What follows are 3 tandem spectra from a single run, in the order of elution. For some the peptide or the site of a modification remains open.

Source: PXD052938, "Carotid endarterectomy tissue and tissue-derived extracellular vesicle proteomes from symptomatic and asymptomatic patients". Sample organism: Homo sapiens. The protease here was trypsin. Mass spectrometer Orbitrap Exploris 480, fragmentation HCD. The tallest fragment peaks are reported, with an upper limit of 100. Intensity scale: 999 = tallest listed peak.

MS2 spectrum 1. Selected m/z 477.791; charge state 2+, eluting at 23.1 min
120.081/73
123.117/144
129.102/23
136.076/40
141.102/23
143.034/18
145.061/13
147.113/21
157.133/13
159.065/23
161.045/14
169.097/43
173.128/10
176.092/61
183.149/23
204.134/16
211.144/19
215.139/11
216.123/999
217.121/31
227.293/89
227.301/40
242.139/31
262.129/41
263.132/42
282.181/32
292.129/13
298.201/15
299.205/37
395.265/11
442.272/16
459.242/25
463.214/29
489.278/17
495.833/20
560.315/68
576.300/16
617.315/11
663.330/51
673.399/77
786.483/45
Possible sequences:
#1 APIIQ(deam)QRK (30%)
#2 AIPIQ(deam)QRK (15%)
#3 AIPIQQ(deam)RK (15%)
Annotated peaks, taking the likeliest candidate:
mz,ion
147.113,y1
560.315,y4
673.399,y5
786.483,y6
442.272,y7^2
169.097,b2
282.181,b3
395.265,b4
129.102,y1-H2O
141.102,a2

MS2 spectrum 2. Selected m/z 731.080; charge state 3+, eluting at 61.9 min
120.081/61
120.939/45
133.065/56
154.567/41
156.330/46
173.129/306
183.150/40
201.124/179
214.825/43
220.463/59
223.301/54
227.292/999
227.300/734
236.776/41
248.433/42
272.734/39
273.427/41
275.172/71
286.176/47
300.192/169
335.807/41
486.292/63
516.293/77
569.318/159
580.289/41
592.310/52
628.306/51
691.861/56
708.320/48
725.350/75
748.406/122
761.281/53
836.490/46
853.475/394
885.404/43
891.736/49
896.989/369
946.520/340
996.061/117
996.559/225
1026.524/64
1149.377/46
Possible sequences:
#1 SIVVSPILIPEN(deam)QRQPFPR (35%)
#2 SIVVSPILIPENQRQ(deam)PFPR (30%)
#3 SIVVSPILIPENQ(deam)RQPFPR (20%)
The site of the modification is ambiguous.
Annotated peaks, taking the likeliest candidate:
mz,ion
516.293,y4
691.861,y11^2
748.406,y12^2
853.475,y14^2
896.989,y15^2
946.520,y16^2
996.061,y17^2
201.124,b2
300.192,b3
486.292,b5
173.129,a2
286.176,int. VVS
120.081,immonium F
996.559,y17^2 13C

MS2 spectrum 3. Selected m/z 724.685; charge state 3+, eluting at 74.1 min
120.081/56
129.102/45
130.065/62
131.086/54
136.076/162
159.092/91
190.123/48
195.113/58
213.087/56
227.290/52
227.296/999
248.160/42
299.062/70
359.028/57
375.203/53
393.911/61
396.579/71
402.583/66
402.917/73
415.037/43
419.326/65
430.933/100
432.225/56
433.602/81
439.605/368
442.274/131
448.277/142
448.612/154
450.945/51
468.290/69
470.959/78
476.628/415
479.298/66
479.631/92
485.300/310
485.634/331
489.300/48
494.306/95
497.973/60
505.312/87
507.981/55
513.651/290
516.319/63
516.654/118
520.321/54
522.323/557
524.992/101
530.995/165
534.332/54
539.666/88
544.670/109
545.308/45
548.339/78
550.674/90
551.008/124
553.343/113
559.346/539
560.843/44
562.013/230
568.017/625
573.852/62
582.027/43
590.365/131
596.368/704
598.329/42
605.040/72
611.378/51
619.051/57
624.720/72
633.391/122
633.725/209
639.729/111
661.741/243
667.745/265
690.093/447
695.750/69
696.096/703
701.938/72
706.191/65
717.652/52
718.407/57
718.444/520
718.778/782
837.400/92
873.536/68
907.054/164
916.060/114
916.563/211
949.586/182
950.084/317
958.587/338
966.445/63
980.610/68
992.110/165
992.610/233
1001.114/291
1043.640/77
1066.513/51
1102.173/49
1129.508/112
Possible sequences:
#1 IFNGIPDWVYEEEM(ox)LATK as its M+1 isotope (60%)
Annotated peaks:
mz,ion
248.160,y2
837.400,y7
966.445,y8
1129.508,y9
375.203,b3
432.225,b4
545.308,b5
129.102,y1-H2O
120.081,immonium F
136.076,immonium Y
159.092,immonium W